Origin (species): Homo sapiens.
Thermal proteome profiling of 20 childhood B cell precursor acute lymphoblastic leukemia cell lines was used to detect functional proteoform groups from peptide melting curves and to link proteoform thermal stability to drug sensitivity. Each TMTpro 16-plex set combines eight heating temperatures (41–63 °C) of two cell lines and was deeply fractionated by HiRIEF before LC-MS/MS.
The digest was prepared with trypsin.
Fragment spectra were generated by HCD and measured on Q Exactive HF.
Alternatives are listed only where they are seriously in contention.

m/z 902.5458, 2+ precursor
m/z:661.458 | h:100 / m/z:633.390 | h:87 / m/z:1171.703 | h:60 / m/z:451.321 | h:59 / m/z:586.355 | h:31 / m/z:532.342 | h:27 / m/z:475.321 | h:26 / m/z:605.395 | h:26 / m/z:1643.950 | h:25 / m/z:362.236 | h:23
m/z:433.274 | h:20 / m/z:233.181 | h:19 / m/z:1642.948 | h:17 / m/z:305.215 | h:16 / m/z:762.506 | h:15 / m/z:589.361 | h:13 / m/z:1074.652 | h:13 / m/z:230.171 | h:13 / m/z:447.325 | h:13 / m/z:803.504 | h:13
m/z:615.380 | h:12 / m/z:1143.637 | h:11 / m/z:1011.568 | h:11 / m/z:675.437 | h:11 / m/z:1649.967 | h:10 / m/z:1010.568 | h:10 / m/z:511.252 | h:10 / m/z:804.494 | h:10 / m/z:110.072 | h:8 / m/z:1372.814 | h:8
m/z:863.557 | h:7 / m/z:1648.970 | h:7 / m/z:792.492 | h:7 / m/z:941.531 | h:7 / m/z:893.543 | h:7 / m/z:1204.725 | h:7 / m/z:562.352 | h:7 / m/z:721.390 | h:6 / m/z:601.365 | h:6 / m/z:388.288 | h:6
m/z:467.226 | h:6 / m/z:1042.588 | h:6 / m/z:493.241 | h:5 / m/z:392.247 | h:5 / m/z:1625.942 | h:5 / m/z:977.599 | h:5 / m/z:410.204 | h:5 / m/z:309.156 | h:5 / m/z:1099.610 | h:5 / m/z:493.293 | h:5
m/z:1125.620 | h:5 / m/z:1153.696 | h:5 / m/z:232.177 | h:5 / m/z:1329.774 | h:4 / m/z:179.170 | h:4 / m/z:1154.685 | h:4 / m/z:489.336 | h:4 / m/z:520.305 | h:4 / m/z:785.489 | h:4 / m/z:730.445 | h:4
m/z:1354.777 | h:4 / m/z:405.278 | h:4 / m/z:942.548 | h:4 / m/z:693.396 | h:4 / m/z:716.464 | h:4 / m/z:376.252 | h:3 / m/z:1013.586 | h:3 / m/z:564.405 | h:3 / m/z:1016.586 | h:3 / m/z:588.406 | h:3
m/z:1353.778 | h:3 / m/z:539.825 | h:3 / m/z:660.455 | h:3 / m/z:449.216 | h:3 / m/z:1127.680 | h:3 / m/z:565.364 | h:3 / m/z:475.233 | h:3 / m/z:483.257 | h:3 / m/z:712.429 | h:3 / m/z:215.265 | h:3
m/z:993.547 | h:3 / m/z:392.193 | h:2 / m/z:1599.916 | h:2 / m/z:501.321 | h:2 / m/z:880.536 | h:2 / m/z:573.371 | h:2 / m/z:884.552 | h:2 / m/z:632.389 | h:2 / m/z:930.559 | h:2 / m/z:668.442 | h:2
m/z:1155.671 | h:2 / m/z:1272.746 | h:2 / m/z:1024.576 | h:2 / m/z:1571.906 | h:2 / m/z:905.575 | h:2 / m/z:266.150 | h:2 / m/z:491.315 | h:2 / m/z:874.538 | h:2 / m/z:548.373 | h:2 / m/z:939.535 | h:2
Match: [TMTpro]-GIGTPPNTTPIK[TMTpro]
Match probability: 0.99
Lower-ranked matches: nothing close
Modified residues: a TMTpro tag on the N-terminus and a TMTpro tag on K12 | Elemental formula: C69[13C]14H140N16[15N]4O23 | Error: +1.1 ppm | Bonds covered: 11 of 11 | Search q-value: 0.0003 | Organism: Homo sapiens | Measured neutral mass: 1803.077 Da
Peak identities: 451.321 is y1, 564.405 is y2, 661.458 is y3, 762.506 is y4, 863.557 is y5, 977.599 is y6, 1074.652 is y7, 1171.703 is y8, 586.355 is y8++, 1272.746 is y9, 1329.774 is y10, 362.236 is b1, 475.321 is b2, 532.342 is b3, 633.390 is b4, 730.445 is b5, 941.531 is b7, 1042.588 is b8, 1143.637 is b9, 1353.778 is b11, 1153.696 is y8-H2O, 1154.685 is y8-NH3, 615.380 is b4-H2O, 712.429 is b5-H2O, 1024.576 is b8-H2O, 1125.620 is b9-H2O, 447.325 is a2, 605.395 is a4, 893.543 is precursor-H2O++, 309.156 is internal-PPN, 410.204 is internal-TPPN, 511.252 is internal-PPNTT, 305.215 is intact tag
Another precursor seems to contribute: [TMTpro]-QPAPTTIGGLNK[TMTpro] (2+, m/z 903.04): 565.364 is y2, 601.365 is b3, 792.492 is y5, 905.575 is y6, 1204.725 is y9, 1354.777 is b11, 1372.814 is y11